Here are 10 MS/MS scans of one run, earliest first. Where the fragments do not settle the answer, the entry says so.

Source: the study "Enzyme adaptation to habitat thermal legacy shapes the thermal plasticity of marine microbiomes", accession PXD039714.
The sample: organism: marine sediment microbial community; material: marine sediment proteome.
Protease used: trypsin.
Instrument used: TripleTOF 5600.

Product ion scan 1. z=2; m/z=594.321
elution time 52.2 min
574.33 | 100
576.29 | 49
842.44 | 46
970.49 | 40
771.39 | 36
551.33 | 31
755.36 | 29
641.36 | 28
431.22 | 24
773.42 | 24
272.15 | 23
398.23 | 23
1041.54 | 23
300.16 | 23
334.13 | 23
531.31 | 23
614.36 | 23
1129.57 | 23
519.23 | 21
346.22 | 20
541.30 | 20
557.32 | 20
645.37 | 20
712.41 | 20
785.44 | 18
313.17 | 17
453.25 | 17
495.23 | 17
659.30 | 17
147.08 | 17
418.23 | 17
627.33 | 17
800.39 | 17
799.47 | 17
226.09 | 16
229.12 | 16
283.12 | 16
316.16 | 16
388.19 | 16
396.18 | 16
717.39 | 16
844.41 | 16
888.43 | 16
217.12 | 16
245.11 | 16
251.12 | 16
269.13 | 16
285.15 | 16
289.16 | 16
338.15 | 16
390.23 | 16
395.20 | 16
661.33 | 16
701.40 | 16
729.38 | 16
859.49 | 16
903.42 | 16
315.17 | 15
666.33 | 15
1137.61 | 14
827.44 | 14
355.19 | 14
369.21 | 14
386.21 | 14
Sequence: unassigned

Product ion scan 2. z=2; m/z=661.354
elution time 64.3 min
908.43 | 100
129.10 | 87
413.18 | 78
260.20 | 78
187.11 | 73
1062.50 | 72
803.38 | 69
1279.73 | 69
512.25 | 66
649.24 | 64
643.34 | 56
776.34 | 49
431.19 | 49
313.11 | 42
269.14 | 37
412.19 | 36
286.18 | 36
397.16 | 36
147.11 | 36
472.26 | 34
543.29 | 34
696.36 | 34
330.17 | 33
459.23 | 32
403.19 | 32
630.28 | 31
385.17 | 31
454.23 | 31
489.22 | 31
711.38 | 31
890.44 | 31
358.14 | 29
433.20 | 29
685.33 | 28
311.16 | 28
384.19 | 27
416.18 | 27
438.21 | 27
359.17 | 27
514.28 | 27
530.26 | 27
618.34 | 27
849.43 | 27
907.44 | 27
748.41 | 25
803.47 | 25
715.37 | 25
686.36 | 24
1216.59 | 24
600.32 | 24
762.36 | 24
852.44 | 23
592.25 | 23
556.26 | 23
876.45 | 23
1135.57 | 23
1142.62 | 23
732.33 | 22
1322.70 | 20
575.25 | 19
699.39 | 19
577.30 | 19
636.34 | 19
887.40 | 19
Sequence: SVVKPDSYADIK [99%]
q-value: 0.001
Explained peaks: y2 (260.20), y6 (696.36), y8 (908.43), b2 (187.11), b3 (286.18), b8 (876.45), b10 (1062.50), y1-H2O (129.10), y8-H2O (890.44)

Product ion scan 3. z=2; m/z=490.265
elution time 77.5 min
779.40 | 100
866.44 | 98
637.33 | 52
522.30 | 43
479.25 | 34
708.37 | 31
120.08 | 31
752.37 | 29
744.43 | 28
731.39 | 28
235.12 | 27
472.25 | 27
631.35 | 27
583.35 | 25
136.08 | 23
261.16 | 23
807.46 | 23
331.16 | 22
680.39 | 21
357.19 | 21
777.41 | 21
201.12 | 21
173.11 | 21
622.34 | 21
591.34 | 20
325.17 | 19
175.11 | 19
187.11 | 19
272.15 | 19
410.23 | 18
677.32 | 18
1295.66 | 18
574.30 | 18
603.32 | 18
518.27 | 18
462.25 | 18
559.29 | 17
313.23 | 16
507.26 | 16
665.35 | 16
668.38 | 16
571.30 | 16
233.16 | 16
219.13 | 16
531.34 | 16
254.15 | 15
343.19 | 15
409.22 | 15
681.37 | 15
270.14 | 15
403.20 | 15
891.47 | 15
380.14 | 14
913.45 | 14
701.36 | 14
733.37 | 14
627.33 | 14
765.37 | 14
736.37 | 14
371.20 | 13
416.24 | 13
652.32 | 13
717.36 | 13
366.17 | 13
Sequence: LSAADLAYR [95%]
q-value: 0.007
Explained peaks: y3 (409.22), y4 (522.30), y5 (637.33), y6 (708.37), y7 (779.40), y8 (866.44), b2 (201.12), b6 (571.30), b3-H2O (254.15), imm(Y) (136.08)

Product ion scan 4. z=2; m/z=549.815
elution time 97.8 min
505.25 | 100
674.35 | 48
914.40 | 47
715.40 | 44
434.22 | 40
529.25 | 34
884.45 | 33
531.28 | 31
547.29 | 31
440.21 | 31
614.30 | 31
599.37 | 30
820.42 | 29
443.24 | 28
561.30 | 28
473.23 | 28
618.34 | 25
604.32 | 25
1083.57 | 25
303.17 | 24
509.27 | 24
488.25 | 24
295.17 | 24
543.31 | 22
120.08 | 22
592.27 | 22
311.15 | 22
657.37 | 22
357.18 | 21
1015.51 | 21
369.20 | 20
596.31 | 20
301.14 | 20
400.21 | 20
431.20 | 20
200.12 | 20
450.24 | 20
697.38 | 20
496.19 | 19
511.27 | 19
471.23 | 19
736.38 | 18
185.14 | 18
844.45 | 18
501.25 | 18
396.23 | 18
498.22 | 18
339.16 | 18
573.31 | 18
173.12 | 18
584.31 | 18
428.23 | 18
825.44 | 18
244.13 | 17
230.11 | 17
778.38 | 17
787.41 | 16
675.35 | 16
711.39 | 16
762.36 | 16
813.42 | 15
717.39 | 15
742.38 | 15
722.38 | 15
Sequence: no confident match

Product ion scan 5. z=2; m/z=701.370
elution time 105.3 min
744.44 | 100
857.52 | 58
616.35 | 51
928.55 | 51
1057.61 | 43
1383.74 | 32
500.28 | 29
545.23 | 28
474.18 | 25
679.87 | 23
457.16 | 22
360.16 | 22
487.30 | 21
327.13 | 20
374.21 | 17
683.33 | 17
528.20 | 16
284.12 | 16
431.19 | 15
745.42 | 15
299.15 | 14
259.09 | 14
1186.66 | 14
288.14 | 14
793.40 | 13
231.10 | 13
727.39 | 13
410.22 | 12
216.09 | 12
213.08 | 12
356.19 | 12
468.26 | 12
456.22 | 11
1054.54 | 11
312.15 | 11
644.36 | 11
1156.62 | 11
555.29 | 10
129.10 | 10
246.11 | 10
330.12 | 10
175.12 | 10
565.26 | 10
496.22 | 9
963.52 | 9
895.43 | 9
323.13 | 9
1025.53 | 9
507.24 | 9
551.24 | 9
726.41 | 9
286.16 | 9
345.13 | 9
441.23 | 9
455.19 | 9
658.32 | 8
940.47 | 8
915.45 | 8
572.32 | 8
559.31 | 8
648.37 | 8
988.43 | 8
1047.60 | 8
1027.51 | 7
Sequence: QSEEAIAAAEVRK [80%]; something else [20%]
Explained peaks: y7 (744.44), y8 (857.52), y9 (928.55), y10 (1057.61), y11 (1186.66), b4 (474.18), b5 (545.23), b6 (658.32), b3-H2O (327.13), b4-NH3 (457.16), b5-NH3 (528.20)

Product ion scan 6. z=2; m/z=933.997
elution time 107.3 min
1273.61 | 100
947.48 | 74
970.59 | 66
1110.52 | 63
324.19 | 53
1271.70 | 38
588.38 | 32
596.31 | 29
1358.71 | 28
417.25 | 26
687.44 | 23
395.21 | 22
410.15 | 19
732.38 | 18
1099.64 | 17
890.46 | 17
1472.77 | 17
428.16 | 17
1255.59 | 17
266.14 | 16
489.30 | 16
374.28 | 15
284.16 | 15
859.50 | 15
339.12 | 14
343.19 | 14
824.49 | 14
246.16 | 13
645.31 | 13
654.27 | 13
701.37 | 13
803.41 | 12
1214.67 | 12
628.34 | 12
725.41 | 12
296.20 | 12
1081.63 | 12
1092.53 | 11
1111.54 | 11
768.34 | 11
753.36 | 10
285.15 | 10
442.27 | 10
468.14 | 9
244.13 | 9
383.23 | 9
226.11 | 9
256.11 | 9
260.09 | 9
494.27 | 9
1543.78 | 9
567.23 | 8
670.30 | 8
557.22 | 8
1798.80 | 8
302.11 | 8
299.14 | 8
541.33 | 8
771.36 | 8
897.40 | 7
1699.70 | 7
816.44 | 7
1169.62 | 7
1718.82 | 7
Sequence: [-17.0265]-QIVANSGDEPSVVVDKVK [99%]
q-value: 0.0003
Explained peaks: y3 (374.28), y4 (489.30), y5 (588.38), y6 (687.44), y9 (970.59), y10 (1099.64), y11 (1214.67), y12 (1271.70), y13 (1358.71), y14 (1472.77), y15 (1543.78), b3 (324.19), b6 (596.31), b8 (768.34), b9 (897.40), y10-H2O (1081.63), a3 (296.20), int. PSVV (383.23), int. VVDK (442.27)

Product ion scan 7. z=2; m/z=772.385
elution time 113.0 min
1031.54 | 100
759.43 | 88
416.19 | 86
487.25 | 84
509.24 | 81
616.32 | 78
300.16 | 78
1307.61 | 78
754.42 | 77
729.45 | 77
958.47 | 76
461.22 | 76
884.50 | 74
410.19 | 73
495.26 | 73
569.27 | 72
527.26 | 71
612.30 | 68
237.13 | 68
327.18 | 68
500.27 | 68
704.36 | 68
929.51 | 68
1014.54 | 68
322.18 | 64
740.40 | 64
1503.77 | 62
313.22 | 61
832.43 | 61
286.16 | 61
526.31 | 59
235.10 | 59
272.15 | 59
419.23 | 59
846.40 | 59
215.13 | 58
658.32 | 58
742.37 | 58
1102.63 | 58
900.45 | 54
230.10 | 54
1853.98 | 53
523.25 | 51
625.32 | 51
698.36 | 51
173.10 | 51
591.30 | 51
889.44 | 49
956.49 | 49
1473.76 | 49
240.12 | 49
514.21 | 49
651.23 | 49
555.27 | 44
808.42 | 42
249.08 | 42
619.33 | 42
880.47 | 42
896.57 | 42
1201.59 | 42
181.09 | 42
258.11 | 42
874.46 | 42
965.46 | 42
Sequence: no confident match

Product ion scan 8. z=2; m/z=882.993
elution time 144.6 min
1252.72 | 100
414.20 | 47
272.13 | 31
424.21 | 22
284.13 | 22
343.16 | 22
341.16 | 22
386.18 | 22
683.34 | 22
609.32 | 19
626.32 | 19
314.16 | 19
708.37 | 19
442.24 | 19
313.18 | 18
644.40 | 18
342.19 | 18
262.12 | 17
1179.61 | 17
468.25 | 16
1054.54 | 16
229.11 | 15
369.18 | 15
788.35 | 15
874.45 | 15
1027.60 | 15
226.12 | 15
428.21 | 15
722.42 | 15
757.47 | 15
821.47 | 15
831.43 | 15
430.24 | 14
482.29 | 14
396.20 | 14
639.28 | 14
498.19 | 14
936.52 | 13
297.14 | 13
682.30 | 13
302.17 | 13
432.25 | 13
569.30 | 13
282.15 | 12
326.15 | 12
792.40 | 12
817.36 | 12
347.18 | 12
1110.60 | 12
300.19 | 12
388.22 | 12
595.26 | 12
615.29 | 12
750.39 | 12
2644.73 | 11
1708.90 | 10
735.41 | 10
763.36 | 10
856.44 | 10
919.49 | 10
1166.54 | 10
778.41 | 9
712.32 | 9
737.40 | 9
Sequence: AAEAAVPQAQALLVDAVK [85%]; something else [15%]
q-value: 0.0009
Explained peaks: y4 (432.25), y6 (644.40), y7 (757.47), y10 (1027.60), y12 (1252.72), b4 (343.16), b5 (414.20), b9-NH3 (792.40)

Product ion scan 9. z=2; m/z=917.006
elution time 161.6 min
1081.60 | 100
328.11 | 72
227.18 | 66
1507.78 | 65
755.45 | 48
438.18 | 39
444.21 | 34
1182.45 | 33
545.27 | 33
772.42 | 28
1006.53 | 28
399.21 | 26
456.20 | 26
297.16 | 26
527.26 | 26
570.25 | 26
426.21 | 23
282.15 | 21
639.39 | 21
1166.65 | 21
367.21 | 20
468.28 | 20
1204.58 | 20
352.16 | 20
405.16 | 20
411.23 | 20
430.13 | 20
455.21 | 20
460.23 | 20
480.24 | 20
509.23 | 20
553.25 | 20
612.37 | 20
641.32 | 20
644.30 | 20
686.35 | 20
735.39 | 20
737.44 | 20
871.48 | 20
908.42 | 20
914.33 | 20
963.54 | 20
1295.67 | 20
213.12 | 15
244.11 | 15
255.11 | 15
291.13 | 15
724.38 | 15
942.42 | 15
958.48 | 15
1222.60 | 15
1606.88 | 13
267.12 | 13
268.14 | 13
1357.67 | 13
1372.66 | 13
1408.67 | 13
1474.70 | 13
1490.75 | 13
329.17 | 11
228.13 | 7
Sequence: ILVPDDVPIVNLTPGDR [90%]
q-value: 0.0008
Explained peaks: y4 (444.21), y5 (545.27), y8 (871.48), y10 (1081.60), y12 (1295.67), y14 (1507.78), b2 (227.18), y4-H2O (426.21), y5-H2O (527.26), y6-NH3 (641.32), y14-NH3 (1490.75)

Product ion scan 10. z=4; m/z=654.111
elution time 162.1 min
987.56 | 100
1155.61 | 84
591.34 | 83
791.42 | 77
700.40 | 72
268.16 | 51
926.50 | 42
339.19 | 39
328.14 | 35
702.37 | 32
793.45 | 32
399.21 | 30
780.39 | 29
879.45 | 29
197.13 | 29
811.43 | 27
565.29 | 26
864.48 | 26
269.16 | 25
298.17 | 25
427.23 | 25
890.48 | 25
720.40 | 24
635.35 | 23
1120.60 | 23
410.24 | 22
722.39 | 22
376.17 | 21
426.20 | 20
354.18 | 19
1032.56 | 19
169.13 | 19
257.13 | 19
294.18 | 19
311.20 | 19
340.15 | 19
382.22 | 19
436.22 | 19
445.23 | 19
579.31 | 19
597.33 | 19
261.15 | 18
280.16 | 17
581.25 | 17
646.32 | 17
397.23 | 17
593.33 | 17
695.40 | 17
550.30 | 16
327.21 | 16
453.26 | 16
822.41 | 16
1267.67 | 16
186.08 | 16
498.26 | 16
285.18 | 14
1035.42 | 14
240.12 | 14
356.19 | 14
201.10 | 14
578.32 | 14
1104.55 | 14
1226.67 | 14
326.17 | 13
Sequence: ANAPVPTEVVAAPVAAPAPVAEPSLFK [90%]
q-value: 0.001
Explained peaks: y2 (294.18), y5 (591.34), y6 (720.40), y7 (791.42), y8 (890.48), y9 (987.56), y11++ (578.32), y12 (1226.67), y21++ (1032.56), b2 (186.08), b4 (354.18), b6 (550.30), b8 (780.39), b9 (879.45), b12 (1120.60), y6-H2O (702.37), b5-NH3 (436.22), int. APV (268.16), int. PAPVAE (565.29)